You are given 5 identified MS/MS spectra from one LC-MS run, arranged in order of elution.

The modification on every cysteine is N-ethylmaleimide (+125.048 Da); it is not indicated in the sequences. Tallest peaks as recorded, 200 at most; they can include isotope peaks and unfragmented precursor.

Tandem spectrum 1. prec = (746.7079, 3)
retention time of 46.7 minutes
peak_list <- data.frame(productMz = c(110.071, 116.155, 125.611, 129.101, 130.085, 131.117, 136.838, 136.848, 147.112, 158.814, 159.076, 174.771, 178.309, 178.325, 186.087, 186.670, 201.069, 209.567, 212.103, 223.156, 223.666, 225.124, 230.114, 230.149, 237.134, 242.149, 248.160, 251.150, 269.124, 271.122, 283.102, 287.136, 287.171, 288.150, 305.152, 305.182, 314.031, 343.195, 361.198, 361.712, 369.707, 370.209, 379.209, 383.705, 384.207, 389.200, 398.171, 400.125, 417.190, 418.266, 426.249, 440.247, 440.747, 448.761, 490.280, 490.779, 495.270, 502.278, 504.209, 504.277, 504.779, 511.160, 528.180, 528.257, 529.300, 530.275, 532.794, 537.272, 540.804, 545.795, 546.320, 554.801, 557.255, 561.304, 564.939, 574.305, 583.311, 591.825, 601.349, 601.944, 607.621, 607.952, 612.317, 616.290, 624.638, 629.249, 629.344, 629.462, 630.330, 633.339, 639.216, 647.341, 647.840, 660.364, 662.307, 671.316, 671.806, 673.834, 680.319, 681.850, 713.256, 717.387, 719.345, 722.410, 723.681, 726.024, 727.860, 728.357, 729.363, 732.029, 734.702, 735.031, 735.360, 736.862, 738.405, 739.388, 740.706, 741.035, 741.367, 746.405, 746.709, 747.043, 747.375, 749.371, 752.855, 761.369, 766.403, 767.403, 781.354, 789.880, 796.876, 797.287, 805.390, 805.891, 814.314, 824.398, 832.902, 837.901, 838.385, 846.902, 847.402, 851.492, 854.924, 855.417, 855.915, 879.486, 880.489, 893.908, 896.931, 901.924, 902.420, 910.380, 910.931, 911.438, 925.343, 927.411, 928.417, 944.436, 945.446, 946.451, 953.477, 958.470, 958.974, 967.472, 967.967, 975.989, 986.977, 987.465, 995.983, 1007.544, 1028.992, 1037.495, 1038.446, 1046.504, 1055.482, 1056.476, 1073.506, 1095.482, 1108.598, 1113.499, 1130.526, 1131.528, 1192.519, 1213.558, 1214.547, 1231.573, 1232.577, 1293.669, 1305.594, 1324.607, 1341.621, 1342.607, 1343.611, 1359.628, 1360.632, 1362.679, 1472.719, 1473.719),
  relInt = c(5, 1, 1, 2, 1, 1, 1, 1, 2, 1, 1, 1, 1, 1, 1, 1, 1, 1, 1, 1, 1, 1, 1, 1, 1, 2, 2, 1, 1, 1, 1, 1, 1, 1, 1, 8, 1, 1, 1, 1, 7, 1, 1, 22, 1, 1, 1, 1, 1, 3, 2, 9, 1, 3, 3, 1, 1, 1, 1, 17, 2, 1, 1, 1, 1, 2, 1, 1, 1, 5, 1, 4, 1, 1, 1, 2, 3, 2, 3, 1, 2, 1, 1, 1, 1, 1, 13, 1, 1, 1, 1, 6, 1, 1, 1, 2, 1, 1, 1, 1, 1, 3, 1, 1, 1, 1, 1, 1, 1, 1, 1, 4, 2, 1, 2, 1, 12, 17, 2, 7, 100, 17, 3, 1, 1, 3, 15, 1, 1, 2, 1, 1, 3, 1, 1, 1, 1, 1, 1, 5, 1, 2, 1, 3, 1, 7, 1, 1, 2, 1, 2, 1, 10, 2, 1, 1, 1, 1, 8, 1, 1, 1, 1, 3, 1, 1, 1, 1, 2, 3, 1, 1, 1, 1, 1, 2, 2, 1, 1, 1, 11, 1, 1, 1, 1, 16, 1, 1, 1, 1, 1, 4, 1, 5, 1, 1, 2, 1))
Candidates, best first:
#1 MREIVHLQTGQCGNQIGTK, 0.99
Explained peaks: 110.071 immonium H, 129.101 y1-H2O, 130.085 y1-NH3, 147.112 y1, 159.076 int(TG), 186.087 int(GQ), 212.103 int(QT-H2O), 223.156 int(HL-CO), 230.114 int(QT), 230.149 y2-H2O, 237.134 int(VH), 242.149 int(LQ), 248.160 y2, 251.150 int(HL), 269.124 int(QTG-H2O), 271.122 b2-NH3, 287.136 int(QTG), 287.171 y3-H2O, 288.150 b2, 305.182 y3, 343.195 int(LQT), 379.209 int(HLQ), 383.705 b6^2, 384.207 b6^2 13C, 389.200 a3, 417.190 b3, 418.266 y4, 440.247 b7^2, 440.747 b7^2 13C, 495.270 b8-H2O^2, 502.278 a4, 504.277 b8^2, 504.779 b8^2 13C, 529.300 y5-NH3, 530.275 b4, 545.795 b9-H2O^2, 546.320 y5, 554.801 b9^2, 557.255 y10-NH3^2, 574.305 b10-H2O^2, 583.311 b10^2, 601.349 a5, 612.317 b5-NH3, 616.290 y11^2, 629.344 b5, 647.341 b11^2, 647.840 b11^2 13C, 660.364 y6, 671.316 y12-H2O^2, 671.806 y12-NH3^2, 680.319 y12^2, 717.387 y7, 727.860 y13-H2O^2, 728.357 y13-H2O^2 13C, 736.862 y13^2, 738.405 a6, 740.706 prec-H2O^3, 741.035 prec-H2O^3 13C, 741.367 prec-H2O^3 13C2, 746.709 prec^3, 747.043 prec^3 13C, 747.375 prec^3 13C2, 749.371 b6-NH3, 752.855 b12-NH3^2, 761.369 b12^2, 766.403 b6, 767.403 b6 13C, 789.880 b13^2, 796.876 y14-NH3^2, 805.390 y14^2, 805.891 y14^2 13C, 837.901 b14-H2O^2, 838.385 b14-NH3^2, 846.902 b14^2, 847.402 b14^2 13C, 851.492 a7, 854.924 y15^2, 879.486 b7, 880.489 b7 13C, 901.924 b15-H2O^2, 902.420 b15-NH3^2, 910.931 b15^2, 911.438 b15^2 13C, 945.446 y8, 946.451 y8 13C, 958.470 b16-H2O^2, 958.974 b16-H2O^2 13C, 967.472 b16^2, 967.967 b16^2 13C, 975.989 y17^2, 986.977 b17-H2O^2, 987.465 b17-NH3^2, 995.983 b17^2, 1007.544 b8, 1037.495 b18-H2O^2, 1046.504 b18^2, 1056.476 y9-NH3, 1073.506 y9, 1108.598 b9, 1113.499 y10-NH3, 1130.526 y10, 1131.528 y10 13C, 1213.558 y11-H2O, 1214.547 y11-NH3, 1231.573 y11, 1232.577 y11 13C, 1293.669 b11, 1341.621 y12-H2O, 1342.607 y12-NH3, 1343.611 y12-NH3 13C, 1359.628 y12, 1360.632 y12 13C, 1472.719 y13, 1473.719 y13 13C

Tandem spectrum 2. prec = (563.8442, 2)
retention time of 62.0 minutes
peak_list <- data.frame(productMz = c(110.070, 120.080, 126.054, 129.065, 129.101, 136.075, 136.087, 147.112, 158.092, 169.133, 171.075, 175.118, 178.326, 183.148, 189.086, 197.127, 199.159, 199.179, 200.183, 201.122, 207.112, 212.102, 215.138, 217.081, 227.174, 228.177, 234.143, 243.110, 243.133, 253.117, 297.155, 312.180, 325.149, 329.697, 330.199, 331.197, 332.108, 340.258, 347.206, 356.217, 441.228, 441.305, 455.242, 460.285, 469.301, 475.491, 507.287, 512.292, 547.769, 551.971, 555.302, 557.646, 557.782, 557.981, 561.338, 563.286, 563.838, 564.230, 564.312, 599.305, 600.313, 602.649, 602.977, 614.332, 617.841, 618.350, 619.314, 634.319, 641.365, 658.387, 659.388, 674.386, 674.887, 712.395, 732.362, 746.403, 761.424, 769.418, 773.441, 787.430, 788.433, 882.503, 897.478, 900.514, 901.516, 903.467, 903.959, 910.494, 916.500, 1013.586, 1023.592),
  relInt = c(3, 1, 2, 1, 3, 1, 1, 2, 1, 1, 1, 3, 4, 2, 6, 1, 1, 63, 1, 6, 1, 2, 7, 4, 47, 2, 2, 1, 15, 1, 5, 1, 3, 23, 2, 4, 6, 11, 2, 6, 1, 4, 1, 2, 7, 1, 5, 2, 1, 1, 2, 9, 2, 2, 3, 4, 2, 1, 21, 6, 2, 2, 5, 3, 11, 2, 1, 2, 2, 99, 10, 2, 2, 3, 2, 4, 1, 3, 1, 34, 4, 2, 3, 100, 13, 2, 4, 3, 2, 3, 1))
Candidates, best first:
#1 LILEPTLATR, 0.99
Explained peaks: 158.092 y1-NH3, 175.118 y1, 197.127 int(TL-H2O), 199.179 a2, 200.183 a2 13C, 215.138 int(TL), 227.174 b2, 228.177 b2 13C, 243.133 int(LE), 329.697 y6^2, 330.199 y6^2 13C, 340.258 b3, 347.206 y3, 356.217 int(ILE), 441.305 a4, 460.285 y4, 469.301 b4, 561.338 y5, 641.365 y6-NH3, 658.387 y6, 659.388 y6 13C, 769.418 y7-H2O, 787.430 y7, 788.433 y7 13C, 882.503 y8-H2O, 900.514 y8, 901.516 y8 13C, 1013.586 y9

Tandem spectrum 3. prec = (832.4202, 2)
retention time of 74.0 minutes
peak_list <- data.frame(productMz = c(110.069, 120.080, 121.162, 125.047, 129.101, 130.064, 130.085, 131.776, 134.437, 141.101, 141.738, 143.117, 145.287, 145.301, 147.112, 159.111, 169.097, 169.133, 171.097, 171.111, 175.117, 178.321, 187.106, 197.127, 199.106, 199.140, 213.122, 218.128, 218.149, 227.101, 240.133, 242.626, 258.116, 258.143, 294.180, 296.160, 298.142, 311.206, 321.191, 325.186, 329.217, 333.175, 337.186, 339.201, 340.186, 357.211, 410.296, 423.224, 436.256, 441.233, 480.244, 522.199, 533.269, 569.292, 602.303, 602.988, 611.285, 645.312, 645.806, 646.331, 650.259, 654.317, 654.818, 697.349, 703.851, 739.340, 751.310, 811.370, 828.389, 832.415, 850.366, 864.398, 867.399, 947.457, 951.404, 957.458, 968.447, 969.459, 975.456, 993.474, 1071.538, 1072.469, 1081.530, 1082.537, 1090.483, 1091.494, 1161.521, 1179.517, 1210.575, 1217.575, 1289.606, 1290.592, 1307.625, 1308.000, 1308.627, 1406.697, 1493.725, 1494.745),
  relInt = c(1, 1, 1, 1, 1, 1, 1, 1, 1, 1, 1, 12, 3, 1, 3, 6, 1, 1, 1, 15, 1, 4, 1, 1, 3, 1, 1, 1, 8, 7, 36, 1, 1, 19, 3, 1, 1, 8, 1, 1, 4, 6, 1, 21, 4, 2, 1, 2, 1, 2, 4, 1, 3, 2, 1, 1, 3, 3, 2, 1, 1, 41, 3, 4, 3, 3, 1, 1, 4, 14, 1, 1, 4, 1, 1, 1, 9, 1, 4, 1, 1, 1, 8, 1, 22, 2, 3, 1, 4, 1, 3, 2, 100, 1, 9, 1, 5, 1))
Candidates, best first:
#1 AVSVPELTQQMFDAK, 0.99
Explained peaks: 120.080 immonium F, 129.101 y1-H2O, 130.085 y1-NH3, 143.117 a2, 147.112 y1, 159.111 int(VS-CO), 169.097 int(VS-H2O), 169.133 int(VP-CO), 171.111 b2, 187.106 int(VS), 197.127 int(VP), 199.106 int(PE-CO), 218.149 y2, 227.101 int(PE), 240.133 b3-H2O, 258.143 b3, 329.217 a4, 333.175 y3, 339.201 b4-H2O, 340.186 int(PEL), 357.211 b4, 436.256 b5-H2O, 441.233 int(PELT), 480.244 y4, 522.199 int(QMFD), 569.292 int(PELTQ), 611.285 y5, 645.312 y11-H2O^2, 654.317 y11^2, 654.818 y11^2 13C, 697.349 int(PELTQQ), 703.851 y12^2, 739.340 y6, 832.415 prec^2, 850.366 y7-NH3, 867.399 y7, 968.447 y8, 1081.530 y9, 1082.537 y9 13C, 1210.575 y10, 1289.606 y11-H2O, 1290.592 y11-NH3, 1307.625 y11, 1308.627 y11 13C, 1406.697 y12, 1493.725 y13

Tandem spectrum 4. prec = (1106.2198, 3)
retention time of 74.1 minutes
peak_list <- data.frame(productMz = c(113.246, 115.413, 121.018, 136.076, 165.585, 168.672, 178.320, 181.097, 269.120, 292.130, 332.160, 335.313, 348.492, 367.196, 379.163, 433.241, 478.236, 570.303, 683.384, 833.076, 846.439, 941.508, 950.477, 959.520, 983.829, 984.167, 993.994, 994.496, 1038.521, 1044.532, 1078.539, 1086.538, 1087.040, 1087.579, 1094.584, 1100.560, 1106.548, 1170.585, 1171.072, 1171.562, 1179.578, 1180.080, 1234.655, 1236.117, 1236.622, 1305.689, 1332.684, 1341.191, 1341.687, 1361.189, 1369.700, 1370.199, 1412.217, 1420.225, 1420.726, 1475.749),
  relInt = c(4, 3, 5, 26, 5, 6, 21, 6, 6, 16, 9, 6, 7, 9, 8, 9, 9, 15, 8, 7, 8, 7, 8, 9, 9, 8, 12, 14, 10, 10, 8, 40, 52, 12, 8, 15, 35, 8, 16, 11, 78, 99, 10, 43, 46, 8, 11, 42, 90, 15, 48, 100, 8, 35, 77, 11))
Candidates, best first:
#1 VSYQTGPIIWGQSGTNGQHAFYQLIHQGTK, 0.90
Explained peaks: 136.076 immonium Y, 292.130 int(YQ), 332.160 b3-H2O, 379.163 int(SYQ), 433.241 y4, 478.236 b4, 570.303 y5, 683.384 y6, 846.439 b8, 941.508 b9-H2O, 950.477 y17^2, 959.520 b9, 993.994 y18^2, 994.496 y18^2 13C, 1086.538 y20^2, 1087.040 y20^2 13C, 1087.579 y9, 1100.560 prec-NH3^3, 1170.585 y21-H2O^2, 1171.072 y21-NH3^2, 1179.578 y21^2, 1180.080 y21^2 13C, 1234.655 y10, 1236.117 y22^2, 1236.622 y22^2 13C, 1305.689 y11, 1332.684 y24-NH3^2, 1341.191 y24^2, 1341.687 y24^2 13C, 1361.189 y25-NH3^2, 1369.700 y25^2, 1370.199 y25^2 13C, 1420.225 y26^2, 1420.726 y26^2 13C, 1475.749 y27-NH3^2

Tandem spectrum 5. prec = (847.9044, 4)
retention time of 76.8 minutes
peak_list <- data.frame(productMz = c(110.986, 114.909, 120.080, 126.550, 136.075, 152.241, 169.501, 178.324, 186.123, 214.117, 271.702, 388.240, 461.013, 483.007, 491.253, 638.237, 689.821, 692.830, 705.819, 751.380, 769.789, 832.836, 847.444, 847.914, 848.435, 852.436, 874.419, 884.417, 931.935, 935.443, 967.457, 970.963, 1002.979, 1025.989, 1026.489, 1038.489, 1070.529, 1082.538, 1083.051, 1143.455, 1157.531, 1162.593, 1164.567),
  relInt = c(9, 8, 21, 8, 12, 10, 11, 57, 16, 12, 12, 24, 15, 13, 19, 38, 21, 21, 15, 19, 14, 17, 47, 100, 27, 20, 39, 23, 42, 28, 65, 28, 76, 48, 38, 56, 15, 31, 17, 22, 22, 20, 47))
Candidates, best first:
#1 SRGFGFVTFADQAAADAAIQTM[Oxidation]NEQELDGRR, 0.90
Explained peaks: 120.080 immonium F, 214.117 int(AAA), 388.240 y3, 491.253 b9-H2O^2, 692.830 b13^2, 751.380 b7, 852.436 b8, 874.419 y15^2, 931.935 y16^2, 967.457 y17^2, 1002.979 y18^2, 1038.489 y19^2, 1070.529 b10

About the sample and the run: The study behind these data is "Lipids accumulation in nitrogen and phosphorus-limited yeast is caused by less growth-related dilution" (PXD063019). The study covers Yarrowia lipolytica and Rhodotorula toruloides. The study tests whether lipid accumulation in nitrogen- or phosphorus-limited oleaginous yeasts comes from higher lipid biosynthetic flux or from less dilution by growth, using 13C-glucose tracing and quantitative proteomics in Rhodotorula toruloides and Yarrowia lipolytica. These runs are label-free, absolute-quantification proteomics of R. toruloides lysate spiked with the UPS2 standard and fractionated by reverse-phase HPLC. Sample conditions: strain: IFO0880; material: cells; method: label-free data-dependent acquisition, Orbitrap Fusion Lumos. Proteolysis: trypsin. Fragmentation | HCD.